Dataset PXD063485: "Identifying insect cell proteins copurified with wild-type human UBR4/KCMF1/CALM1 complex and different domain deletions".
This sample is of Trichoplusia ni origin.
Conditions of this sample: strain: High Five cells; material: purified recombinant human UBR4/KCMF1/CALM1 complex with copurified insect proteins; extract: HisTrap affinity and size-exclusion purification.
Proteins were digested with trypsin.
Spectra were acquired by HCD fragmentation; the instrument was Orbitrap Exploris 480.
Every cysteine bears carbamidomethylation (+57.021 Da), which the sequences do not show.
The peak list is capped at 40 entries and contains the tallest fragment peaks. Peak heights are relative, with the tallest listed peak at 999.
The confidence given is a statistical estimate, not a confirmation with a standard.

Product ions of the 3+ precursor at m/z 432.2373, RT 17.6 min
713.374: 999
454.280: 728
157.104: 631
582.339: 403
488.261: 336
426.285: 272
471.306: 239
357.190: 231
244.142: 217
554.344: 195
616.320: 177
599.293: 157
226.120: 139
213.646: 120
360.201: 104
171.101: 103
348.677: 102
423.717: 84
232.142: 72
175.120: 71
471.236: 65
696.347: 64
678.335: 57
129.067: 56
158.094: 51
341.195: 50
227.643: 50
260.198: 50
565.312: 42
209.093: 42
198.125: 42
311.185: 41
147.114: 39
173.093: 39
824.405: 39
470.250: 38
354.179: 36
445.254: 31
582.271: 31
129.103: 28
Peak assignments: 713.374: y6, 454.280: b4, 582.339: b5, 488.261: y4, 426.285: a4, 357.190: y6(2+), 244.142: b2, 554.344: a5, 616.320: y5, 599.293: y5-NH3, 226.120: QP internal, 360.201: y3, 171.101: b3(2+), 348.677: y6-NH3(2+), 232.142: y2, 175.120: y1, 471.236: y4-NH3, 696.347: y6-NH3, 158.094: y1-NH3, 341.195: b3, 227.643: b4(2+), 565.312: b5-NH3, 198.125: QP-CO internal, 824.405: y7-NH3, 470.250: y4-H2O, 354.179: QPQ internal
Peptide: RSPLQPQQQGR
How sure: almost certain
Modified residues: none; Bonds covered: 9 of 10; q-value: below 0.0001; Species: Trichoplusia ni; Residues whose order the peaks leave open: R1-S2